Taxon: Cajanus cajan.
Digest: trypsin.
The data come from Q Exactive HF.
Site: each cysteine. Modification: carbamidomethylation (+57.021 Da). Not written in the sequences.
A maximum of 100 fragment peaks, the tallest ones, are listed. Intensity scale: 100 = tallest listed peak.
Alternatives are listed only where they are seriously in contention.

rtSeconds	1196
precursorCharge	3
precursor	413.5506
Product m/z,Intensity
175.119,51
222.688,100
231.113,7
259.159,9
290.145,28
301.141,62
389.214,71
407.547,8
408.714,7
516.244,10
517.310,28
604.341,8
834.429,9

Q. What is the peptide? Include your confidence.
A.
1) EFKETSKVDR - 99%

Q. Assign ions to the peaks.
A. y1 175.119, y4^2+ 259.159, y2 290.145, y3 389.214, parent-H2O^3+ 407.547, y7-H2O^2+ 408.714, b4-H2O 516.244, y4 517.310, y5 604.341, y7 834.429

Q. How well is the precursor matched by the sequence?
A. The m/z calculates to 413.5507, so the error is -0.2 ppm.

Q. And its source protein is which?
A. inositol-3-phosphate synthase (KK1_033230, A0A151RRN4), residues 215 to 224.